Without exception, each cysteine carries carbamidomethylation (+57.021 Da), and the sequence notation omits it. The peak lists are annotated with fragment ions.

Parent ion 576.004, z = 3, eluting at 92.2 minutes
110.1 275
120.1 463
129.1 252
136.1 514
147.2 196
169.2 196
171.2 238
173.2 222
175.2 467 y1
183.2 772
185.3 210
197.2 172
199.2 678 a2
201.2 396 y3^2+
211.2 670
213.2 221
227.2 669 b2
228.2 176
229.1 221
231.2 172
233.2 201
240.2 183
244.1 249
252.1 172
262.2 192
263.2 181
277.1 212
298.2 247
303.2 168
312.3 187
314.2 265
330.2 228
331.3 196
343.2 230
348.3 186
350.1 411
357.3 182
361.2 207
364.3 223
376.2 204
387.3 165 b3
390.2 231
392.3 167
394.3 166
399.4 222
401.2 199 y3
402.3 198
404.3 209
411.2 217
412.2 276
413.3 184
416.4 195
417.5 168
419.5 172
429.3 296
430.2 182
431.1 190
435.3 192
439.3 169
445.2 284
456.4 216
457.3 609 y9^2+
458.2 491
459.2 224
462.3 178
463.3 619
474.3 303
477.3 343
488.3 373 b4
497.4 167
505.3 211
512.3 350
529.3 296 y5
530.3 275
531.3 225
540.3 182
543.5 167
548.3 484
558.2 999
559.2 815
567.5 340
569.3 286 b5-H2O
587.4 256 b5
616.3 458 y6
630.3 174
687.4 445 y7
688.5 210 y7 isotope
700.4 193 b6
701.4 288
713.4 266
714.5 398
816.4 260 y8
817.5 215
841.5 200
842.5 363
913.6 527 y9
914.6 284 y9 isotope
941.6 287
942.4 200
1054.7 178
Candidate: IICTVLLPEASAGLLR (0.99)
PTMs: only the fixed ones
Elemental formula: C77H136N20O22S
Theoretical neutral mass: 1724.9859 Da
Explained intensity: 23%
Measured neutral mass: 1724.990 Da

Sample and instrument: The specimen is from Salmonella phage SPN3US. Conditions of this sample: material: cells; medium: M9CA medium with glucose. The digesting enzyme was trypsin. The instrument in this experiment was Orbitrap Fusion Lumos. Fragment masses are of low resolution, good to about 0.5 m/z.